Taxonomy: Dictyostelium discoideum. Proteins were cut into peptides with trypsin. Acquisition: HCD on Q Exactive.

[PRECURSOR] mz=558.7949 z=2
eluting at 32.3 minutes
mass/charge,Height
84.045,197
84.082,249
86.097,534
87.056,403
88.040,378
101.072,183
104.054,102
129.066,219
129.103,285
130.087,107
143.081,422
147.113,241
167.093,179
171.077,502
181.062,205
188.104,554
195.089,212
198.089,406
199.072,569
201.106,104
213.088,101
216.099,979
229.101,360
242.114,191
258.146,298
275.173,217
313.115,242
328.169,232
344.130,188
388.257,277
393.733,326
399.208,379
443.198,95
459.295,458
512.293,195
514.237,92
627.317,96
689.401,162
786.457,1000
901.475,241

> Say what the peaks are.
y7 786.457
b2 216.099
b2-NH3 199.072
a2 188.104
immonium L/I 86.097
y4 459.295
b2-H2O 198.089
a1 87.056
int. PMVA 399.208
immonium D 88.040
int. PM 229.101
y7(2+) 393.733
y2-NH3 258.146
y1-H2O 129.103
y3 388.257
immonium K-NH3 84.082
b3-H2O 313.115
y1 147.113
int. PMV 328.169
y2 275.173
immonium Q-NH3 84.045
int. PMVAL 512.293
int. DPM 344.130
immonium Q 101.072
y6 689.401
y1-NH3 130.087
int. PM-CO 201.106
immonium M 104.054
int. DP 213.088
int. DPMV 443.198

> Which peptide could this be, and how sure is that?
#1 NTDPMVALQK (99%)

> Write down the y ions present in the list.
y1, y2, y3, y4, y6 and y7.

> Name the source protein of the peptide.
Small ribosomal subunit protein eS12 (rps12, Q54PX9), residues 16 to 25.

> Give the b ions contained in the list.
b2.

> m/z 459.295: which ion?
The signal at m/z 459.295 corresponds to y4, namely the last 4 residues (ALQK), charge 1+.